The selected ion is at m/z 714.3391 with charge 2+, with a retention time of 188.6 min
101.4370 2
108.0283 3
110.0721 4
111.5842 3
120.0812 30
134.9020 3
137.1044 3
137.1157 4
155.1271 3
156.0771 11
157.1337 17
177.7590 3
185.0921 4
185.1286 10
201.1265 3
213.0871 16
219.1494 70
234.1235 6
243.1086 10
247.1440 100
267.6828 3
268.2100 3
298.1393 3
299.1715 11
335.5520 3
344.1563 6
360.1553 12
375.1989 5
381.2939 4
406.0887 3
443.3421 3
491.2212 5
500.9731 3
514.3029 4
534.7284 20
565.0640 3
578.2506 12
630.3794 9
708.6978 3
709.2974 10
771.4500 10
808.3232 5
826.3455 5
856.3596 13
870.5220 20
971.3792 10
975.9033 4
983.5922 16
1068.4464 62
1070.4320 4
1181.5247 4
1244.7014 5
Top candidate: FVIPDFMSFTSH
Confidence in the match: 0.99
Modified residues: none
Molecular formula: C68H94N14O18S
Theoretical neutral mass: 1426.6591 Da
Mass error: +3.2 ppm
Share of listed intensity explained: 68%
Bonds covered: 10 of 11
Taxon: Homo sapiens
Peak annotations:
* 247.1440 = b2
* 219.1494 = a2
* 1068.4464 = y9
* 120.0812 = imm F
* 534.7284 = y9++
* 213.0871 = int PD
* 856.3596 = y7
* 578.2506 = y5
* 360.1553 = int PDF
* 156.0771 = y1
* 971.3792 = y8
* 243.1086 = y2
* 709.2974 = y6
* 344.1563 = y3
* 491.2212 = y4
* 110.0721 = imm H
* 1181.5247 = y10
* 185.0921 = int PD-CO

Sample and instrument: This sample is of Homo sapiens origin. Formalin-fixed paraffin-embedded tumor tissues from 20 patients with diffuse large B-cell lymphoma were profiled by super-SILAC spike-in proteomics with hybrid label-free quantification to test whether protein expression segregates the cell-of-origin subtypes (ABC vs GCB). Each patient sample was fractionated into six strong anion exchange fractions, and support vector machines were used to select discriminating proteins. Sample details: material: formalin-fixed paraffin-embedded tumor tissue; clinical group: diffuse large B-cell lymphoma; mixed: patient tumor and super-SILAC cell line standard; extract: tryptic peptides, strong anion exchange fractionation. Ions fragmented via HCD.